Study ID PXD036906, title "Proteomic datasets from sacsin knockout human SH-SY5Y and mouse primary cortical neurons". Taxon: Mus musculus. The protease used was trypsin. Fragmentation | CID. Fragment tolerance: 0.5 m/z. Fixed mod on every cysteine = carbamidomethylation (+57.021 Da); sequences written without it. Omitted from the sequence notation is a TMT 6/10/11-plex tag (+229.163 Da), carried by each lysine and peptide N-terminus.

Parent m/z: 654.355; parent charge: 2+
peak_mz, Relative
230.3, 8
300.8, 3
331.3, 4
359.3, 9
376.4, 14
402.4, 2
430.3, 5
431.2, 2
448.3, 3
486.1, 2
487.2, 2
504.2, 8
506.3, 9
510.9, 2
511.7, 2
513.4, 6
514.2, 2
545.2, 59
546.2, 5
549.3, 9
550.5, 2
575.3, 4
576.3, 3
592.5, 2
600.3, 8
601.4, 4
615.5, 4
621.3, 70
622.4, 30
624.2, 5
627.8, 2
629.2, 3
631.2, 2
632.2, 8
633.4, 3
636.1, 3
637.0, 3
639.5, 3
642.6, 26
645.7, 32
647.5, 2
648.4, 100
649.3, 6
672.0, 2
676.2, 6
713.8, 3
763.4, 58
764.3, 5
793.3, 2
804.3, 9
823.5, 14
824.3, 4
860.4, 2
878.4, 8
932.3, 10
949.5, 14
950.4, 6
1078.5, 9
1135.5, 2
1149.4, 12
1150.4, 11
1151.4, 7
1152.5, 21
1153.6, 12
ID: EADMQQK (prob. 0.99)
Monoisotopic mass: 1306.6957 Da
Bond coverage: 6 of 6
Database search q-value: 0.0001
Identified fragments:
* 376.4 = y1
* 504.2 = y2
* 632.2 = y3
* 763.4 = y4
* 878.4 = y5
* 949.5 = y6
* 430.3 = b2
* 545.2 = b3
* 676.2 = b4
* 804.3 = b5
* 932.3 = b6
* 487.2 = y2-NH3
* 860.4 = y5-H2O
* 331.3 = a1
* 359.3 = b1 or y1-NH3
* 645.7 = p-H2O²⁺
* 431.2 = b2 13C
* 546.2 = b3 13C
* 764.3 = y4 13C
* 950.4 = y6 13C